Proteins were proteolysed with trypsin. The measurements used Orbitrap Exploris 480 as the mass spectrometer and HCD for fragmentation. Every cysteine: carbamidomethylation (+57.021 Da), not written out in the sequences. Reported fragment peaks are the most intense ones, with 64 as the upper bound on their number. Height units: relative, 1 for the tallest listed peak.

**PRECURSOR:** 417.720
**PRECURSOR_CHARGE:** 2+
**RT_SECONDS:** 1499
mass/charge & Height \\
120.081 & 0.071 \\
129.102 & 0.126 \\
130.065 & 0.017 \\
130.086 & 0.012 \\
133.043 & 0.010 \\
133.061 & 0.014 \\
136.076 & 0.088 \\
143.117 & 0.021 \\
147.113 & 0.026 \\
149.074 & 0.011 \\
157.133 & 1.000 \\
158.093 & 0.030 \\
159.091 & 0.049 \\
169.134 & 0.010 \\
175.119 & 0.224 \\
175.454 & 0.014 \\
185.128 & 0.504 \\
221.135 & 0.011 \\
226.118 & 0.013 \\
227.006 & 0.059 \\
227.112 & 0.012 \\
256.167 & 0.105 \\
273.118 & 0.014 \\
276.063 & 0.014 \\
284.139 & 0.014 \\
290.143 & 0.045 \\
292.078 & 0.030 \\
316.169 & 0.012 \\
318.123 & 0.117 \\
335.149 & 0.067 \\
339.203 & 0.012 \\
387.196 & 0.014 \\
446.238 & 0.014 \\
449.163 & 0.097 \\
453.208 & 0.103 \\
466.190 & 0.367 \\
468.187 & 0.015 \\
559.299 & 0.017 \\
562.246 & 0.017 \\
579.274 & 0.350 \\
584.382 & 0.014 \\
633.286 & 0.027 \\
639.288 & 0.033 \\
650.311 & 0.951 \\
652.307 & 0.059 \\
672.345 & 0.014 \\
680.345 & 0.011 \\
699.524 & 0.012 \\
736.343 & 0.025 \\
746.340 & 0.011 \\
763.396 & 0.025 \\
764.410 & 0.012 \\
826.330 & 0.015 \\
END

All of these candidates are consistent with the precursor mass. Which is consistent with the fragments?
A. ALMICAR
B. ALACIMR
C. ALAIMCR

C: ALAIMCR. Count the b and y ions that match: 5 for A, 7 for B and 9 for C.

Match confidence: confident
Assigned peaks: 133.04 is imm. C(cam) | 157.13 is a2 | 158.09 is y1-NH3 | 175.12 is y1 | 185.13 is b2 | 256.17 is b3 | 290.14 is y4++ | 292.08 is internal MC | 316.17 is internal AIM | 318.12 is y2-NH3 | 335.15 is y2 | 449.16 is y3-NH3 | 466.19 is y3 | 562.25 is y4-NH3 | 579.27 is y4 | 633.29 is y5-NH3 | 650.31 is y5 | 763.40 is y6